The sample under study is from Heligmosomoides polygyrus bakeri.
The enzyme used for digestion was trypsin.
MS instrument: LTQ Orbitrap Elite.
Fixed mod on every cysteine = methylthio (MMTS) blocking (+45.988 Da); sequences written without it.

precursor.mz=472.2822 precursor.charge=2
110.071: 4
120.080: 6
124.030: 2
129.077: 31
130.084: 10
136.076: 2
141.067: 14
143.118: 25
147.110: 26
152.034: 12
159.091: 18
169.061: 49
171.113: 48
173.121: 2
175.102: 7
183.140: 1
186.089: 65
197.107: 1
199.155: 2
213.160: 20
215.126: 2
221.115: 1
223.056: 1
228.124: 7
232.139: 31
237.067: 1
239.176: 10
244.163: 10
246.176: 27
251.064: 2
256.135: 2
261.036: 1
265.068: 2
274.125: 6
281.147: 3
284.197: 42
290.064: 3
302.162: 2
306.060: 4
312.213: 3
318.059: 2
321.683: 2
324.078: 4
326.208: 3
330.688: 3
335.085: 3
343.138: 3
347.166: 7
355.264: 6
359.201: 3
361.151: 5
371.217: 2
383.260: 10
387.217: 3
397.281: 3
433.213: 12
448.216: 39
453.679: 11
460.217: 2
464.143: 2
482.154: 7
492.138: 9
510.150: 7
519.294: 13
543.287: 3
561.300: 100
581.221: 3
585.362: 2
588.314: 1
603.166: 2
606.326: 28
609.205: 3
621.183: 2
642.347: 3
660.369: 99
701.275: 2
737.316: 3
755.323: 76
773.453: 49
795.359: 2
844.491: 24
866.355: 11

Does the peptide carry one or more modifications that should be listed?
Modifications to report: none.

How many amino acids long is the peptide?
Its length is 9 residues.

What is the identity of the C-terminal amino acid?
That is arginine (R).

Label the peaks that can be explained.
y2: 232.139
y3: 347.166
y4: 448.216
y5: 561.300
y6: 660.369
y6++: 330.688
y7: 773.453
y8: 844.491
b2: 171.113
b3: 284.197
y5-H2O: 543.287
y6-H2O++: 321.683
a2: 143.118
IV internal: 213.160
AIVL internal: 397.281

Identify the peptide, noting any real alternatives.
VAIVLTDGR
Match confidence: confident, 99%
Lower-ranked matches: none
Likely interfering peptide: GQCSSWVK (2+), giving b2 186.089, b3 335.085, y4 519.294, y5 606.326, y6 755.323